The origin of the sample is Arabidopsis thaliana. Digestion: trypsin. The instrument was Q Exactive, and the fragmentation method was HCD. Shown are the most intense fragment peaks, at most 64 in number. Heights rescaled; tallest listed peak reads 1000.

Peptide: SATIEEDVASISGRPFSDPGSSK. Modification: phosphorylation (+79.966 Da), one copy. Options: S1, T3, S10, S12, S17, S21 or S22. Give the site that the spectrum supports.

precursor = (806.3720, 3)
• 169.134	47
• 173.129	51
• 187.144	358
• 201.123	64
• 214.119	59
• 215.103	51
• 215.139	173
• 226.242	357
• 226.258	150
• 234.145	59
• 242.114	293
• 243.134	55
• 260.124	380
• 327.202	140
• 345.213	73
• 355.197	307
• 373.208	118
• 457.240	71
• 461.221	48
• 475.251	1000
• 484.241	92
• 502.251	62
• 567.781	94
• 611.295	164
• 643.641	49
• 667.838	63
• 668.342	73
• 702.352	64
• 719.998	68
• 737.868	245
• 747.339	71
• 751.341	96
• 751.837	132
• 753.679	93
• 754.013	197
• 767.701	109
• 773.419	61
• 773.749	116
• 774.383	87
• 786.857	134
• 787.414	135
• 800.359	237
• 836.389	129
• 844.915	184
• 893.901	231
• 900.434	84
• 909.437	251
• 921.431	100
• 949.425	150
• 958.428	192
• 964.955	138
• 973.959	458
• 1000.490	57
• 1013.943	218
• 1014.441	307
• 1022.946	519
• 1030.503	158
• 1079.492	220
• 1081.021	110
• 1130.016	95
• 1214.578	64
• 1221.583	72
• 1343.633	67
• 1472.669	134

The site is S10, and the peptide is written SATIEEDVAS(ph)ISGRPFSDPGSSK. When tested against y(12)++ at 611.295, y(13)++ at 667.838 and y(12) at 1221.583, the placement at S10 holds and the placement at S12 does not. b(3) at 260.124, y(17)++ at 893.901 and y(19)++ at 1022.946 can be matched with the modification on S10, but not with it on T3. The ions y(11)++ at 567.781, y(12)++ at 611.295 and y(9) at 921.431 fit S10 and not S17.

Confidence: 0.99
Fragment assignments:
  173.129 internal IS-CO
  187.144 internal TI-CO
  201.123 internal IS
  215.103 internal DV
  215.139 internal TI
  234.145 y(2)
  242.114 b(3)-H2O
  243.134 internal IE
  260.124 b(3)
  345.213 a(4)
  355.197 b(4)-H2O
  373.208 b(4)
  457.240 y(5)-H2O
  461.221 y(9)++
  475.251 y(5)
  484.241 b(5)-H2O
  502.251 b(5)
  567.781 y(11)++
  611.295 y(12)++
  667.838 y(13)++
  668.342 y(13)++ 13C
  702.352 y(14)-H3PO4++
  719.998 y(20)+++
  737.868 y(15)-H3PO4++
  751.341 y(14)++
  751.837 y(14)++ 13C
  753.679 y(21)+++
  754.013 y(21)+++ 13C
  786.857 y(15)++
  800.359 p-H2O+++
  836.389 y(16)++
  844.915 y(17)-H3PO4++
  893.901 y(17)++
  909.437 y(18)-H3PO4++
  921.431 y(9)
  949.425 y(18)-H2O++
  958.428 y(18)++
  973.959 y(19)-H3PO4++
  1013.943 y(19)-H2O++
  1014.441 y(19)-NH3++
  1022.946 y(19)++
  1030.503 y(20)-H3PO4++
  1079.492 y(20)++
  1081.021 y(21)-H3PO4++
  1130.016 y(21)++
  1221.583 y(12)